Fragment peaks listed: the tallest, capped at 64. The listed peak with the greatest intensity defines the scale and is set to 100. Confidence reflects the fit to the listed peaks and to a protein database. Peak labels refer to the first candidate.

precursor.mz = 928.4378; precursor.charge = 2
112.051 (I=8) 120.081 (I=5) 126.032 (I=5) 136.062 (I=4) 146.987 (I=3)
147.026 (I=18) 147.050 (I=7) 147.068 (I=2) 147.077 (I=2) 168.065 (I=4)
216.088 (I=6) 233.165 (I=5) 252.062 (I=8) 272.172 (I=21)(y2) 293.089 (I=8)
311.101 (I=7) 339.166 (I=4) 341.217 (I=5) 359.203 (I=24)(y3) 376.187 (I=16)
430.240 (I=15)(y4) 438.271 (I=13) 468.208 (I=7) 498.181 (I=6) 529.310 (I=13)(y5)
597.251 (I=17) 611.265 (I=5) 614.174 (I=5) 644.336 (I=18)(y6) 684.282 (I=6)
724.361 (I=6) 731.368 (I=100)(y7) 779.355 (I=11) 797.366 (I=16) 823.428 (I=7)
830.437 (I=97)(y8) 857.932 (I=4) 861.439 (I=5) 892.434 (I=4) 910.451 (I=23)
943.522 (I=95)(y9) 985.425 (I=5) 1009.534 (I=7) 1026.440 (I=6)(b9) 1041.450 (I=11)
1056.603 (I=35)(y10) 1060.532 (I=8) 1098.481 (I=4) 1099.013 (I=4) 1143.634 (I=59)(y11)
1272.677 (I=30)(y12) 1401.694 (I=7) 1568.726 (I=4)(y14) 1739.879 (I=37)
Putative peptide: VSTS[+79.9663]EESLLVSDVASPR
Est. probability: 70%
Other contenders: VS[+79.9663]TSEESLLVSDVASPR, 20%; VST[+79.9663]SEESLLVSDVASPR, 5%
The peaks do not settle the modification site.
Protein: Unconventional myosin-IXb-like (A0A913WQG1); Location: 1029-1045; Organism: Exaiptasia diaphana; Neutral mass: 1854.861 Da

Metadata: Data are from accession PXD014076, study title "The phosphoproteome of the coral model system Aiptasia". Sample organism: Exaiptasia diaphana. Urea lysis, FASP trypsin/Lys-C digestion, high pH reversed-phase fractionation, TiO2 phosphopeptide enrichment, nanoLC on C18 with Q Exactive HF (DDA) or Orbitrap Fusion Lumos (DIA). Sample details: material: whole anemones; extract: TiO2 phosphopeptide enrichment after high pH fractionation. Cleaved with trypsin. Fragment m/z values are singly charged equivalents where a charge could be assigned, and as recorded otherwise.